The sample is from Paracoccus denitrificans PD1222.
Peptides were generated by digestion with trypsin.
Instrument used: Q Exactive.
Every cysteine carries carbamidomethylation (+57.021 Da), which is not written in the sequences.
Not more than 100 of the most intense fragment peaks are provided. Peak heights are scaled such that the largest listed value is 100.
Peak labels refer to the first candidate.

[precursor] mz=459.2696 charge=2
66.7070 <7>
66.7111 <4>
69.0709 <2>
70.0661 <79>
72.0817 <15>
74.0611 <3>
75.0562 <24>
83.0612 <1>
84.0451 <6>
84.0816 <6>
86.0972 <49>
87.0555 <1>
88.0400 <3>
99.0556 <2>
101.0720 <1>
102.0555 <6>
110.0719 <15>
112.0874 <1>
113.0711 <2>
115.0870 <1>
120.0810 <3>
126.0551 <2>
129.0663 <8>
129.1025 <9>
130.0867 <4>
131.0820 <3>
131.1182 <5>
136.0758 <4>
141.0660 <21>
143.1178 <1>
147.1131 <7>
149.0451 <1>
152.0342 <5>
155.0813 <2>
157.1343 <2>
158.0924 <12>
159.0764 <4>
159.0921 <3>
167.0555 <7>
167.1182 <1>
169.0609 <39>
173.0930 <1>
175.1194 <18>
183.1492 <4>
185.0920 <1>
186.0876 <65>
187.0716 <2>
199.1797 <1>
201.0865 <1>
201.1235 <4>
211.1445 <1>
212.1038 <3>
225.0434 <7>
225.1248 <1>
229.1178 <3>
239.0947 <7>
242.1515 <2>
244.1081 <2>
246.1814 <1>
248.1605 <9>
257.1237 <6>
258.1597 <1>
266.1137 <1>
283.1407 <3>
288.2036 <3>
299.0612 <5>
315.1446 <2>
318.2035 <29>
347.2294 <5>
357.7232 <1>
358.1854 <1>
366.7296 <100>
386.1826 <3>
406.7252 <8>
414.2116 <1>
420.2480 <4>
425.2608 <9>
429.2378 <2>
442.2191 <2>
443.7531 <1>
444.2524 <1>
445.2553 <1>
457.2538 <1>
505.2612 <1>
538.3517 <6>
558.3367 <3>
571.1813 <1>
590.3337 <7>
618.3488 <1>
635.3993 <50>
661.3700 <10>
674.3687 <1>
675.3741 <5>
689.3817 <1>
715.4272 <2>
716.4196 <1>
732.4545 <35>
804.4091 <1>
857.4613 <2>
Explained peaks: 175.1194 is y1 | 288.2036 is y2 | 425.2608 is y3 | 538.3517 is y4 | 635.3993 is y5 | 318.2035 is y5^2 | 732.4545 is y6 | 366.7296 is y6^2 | 186.0876 is b2 | 283.1407 is b3 | 715.4272 is y6-NH3 | 169.0609 is b2-NH3 | 266.1137 is b3-NH3 | 158.0924 is a2 | 183.1492 is int(PI-CO) | 211.1445 is int(PI) | 212.1038 is int(NP) | 445.2553 is int(PPIH) | 558.3367 is int(PPIHI) | 70.0661 is imm. P | 86.0972 is imm. L/I | 87.0555 is imm. N | 110.0719 is imm. H | 112.0874 is imm. R-NH3
ID: ANPPIHIR
Chance of being right: 99%
PTMs: none; Chemical formula: C41H68N14O10; Bonds covered: 6 of 7; From protein: Glutamate synthase [NADPH] large chain (Pden_0488, A1AZA6); Species: Paracoccus denitrificans; Measured neutral mass: 916.525 Da; Order not shown by the fragments: A1-N2
Probable second peptide in the scan: GQAAGWVTK (2+), giving 147.1131 is y1 | 248.1605 is y2 | 257.1237 is b3 | 347.2294 is y3 | 590.3337 is y5 | 661.3700 is y6